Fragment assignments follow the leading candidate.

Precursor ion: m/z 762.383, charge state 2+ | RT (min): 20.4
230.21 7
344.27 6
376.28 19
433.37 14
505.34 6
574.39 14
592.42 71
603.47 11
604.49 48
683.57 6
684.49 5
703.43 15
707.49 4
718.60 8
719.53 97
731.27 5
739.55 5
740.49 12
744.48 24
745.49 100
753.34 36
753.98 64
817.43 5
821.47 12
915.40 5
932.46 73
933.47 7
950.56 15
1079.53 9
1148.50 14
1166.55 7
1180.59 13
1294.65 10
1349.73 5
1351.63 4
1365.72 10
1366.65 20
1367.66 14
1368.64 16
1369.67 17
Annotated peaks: b6 (932.46), y3 (592.42), precursor-H2O(2+) (753.34), y1 (376.28), y6 (950.56), b4 (703.43), b3 (574.39), b8 (1148.50), y8 (1180.59), y5 (821.47), y7 (1079.53), y2 (505.34), b1 (344.27), b6-NH3 (915.40), b5 (817.43), y4 (707.49)
Proposed peptide: (+229.16)-NTEENDSEK(+229.16)
Assignment confidence: 99%
Modified residues: a TMT 6/10/11-plex tag on the N-terminus and a TMT 6/10/11-plex tag on K9
Elemental formula: C56[13C]8H104N14[15N]2O26
Explained intensity: 38%
Neutral mass: 1522.751 Da
Stretches of unproven order: none

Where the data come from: Sample organism: Homo sapiens. Digestion: trypsin. Run on Orbitrap Fusion Lumos, fragmented with CID. Expect fragment mass errors of up to 0.5 m/z.